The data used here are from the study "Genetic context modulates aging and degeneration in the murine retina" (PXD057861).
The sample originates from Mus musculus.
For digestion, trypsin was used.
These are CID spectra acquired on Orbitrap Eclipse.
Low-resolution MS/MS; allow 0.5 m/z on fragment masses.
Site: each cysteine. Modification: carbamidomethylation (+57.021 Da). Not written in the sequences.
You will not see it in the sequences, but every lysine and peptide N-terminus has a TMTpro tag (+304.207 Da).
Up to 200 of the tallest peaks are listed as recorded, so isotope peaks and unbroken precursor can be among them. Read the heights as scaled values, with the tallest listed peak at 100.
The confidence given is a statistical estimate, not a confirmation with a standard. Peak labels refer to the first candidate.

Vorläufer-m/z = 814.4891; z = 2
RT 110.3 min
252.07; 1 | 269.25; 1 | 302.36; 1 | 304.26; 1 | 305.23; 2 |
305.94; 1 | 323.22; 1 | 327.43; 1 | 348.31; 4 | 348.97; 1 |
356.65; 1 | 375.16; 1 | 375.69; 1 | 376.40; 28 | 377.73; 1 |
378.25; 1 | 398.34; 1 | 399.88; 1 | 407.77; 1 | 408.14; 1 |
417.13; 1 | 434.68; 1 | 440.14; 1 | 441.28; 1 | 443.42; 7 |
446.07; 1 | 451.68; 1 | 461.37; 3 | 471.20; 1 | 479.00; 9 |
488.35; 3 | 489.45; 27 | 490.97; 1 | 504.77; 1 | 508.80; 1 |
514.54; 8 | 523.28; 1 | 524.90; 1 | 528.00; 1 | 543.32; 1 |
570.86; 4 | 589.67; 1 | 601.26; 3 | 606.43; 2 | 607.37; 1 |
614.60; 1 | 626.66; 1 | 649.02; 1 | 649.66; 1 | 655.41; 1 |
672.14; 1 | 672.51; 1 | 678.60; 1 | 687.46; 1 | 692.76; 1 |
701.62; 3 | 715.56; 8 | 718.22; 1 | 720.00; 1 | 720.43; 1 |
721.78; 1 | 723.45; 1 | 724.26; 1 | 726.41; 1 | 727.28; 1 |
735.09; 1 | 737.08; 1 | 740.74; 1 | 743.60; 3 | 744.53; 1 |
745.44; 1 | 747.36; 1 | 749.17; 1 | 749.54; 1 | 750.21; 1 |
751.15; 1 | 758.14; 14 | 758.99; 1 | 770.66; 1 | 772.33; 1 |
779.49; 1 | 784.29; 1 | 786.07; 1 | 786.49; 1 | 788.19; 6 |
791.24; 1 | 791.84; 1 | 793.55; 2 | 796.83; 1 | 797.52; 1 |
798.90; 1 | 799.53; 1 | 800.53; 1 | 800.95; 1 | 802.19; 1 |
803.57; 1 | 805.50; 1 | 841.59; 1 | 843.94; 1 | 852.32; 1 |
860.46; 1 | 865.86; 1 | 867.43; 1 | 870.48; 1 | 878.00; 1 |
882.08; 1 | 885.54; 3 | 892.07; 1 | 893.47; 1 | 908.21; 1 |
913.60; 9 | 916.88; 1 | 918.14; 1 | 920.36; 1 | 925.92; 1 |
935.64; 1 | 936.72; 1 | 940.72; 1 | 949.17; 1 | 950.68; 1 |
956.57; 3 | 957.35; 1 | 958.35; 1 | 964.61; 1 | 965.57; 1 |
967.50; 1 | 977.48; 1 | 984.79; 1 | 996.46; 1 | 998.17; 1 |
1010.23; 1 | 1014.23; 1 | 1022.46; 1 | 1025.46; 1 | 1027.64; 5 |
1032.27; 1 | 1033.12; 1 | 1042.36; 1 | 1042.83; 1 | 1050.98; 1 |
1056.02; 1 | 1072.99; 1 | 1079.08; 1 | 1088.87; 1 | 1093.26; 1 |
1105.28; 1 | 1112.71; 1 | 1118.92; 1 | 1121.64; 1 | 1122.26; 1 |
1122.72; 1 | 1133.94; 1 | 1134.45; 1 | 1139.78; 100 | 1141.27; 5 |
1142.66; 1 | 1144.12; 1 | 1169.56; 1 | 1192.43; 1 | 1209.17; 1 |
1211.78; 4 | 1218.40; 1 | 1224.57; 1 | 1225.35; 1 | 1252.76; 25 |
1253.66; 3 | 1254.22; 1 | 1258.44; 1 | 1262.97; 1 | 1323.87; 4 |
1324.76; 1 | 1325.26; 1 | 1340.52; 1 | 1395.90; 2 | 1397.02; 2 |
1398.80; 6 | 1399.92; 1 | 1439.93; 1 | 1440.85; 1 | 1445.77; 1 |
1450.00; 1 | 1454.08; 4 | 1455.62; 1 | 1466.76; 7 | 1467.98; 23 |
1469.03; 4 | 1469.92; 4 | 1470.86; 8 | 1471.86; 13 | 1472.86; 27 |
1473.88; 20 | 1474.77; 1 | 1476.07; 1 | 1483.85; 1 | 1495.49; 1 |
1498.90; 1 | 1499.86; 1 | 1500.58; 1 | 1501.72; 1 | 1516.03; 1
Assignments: 488.35: y4, 601.26: y5 +L, 743.60: y7 +AA, 913.60: y9 +VA, 1139.78: y11 +PE, 1252.76: y12 +L, 376.40: b1 +A, 489.45: b2 +L, 715.56: b4 +PE, 885.54: b6 +VA, 956.57: b7 +A, 1027.64: b8 +A, 1211.78: b10 +LA, 1454.08: b12 +IE, 348.31: a1, 461.37: a2, 744.53: y7 iso1, 1253.66: y12 iso1
Peptide matches:
1. ALPEVAAALAIER (prob. 99%)
Modified residues: only the fixed ones | Formula: C67[13C]7H127N17[15N]2O21 | Monoisotopic mass: 1626.9629 Da | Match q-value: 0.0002 | Species: Mus musculus | Precursor neutral mass: 1626.964 Da